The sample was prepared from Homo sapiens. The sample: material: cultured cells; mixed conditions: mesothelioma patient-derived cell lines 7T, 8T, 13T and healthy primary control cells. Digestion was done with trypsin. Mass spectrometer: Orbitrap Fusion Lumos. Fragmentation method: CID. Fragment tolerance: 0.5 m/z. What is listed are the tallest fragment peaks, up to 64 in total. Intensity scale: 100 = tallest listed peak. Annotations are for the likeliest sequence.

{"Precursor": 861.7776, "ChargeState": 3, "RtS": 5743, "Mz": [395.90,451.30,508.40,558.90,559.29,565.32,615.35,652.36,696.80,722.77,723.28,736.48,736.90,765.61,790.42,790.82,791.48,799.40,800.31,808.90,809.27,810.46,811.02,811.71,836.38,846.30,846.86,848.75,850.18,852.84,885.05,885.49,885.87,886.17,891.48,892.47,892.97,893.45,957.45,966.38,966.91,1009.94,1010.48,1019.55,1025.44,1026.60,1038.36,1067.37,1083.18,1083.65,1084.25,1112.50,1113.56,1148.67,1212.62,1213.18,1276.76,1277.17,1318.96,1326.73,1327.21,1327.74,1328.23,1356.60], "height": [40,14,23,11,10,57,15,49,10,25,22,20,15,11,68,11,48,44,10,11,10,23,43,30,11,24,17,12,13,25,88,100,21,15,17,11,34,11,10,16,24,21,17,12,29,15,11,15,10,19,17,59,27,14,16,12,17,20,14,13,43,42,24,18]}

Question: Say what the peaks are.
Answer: y1 451.30, y2 508.40, y3 565.32, y4 652.36, y13^2 736.48, y5 799.40, y5 13C 800.31, b14^2 836.38, b15^2 892.97, b16-18^2 957.45, b16^2 or y17-18^2 966.38, b17^2 1009.94, b6 1025.44, y8 1026.60, y9 or y19^2 1083.65, b7 1112.50, b7 13C 1113.56, b9 1356.60

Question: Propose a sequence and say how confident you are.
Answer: (+304.21)-LTDEDFSPFGSGGGLFSGGK(+304.21)
How sure: 99%

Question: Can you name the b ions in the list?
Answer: b6, b7, b9, b14, b15 and b17.

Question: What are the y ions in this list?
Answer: y1, y2, y3, y4, y5, y8 and y13.

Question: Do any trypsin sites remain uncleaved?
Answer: Zero missed sites.

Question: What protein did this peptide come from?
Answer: WASH complex subunit 2A (WASHC2A, Q641Q2), residues 346 to 365 (not unique: other genes encoding it, 1).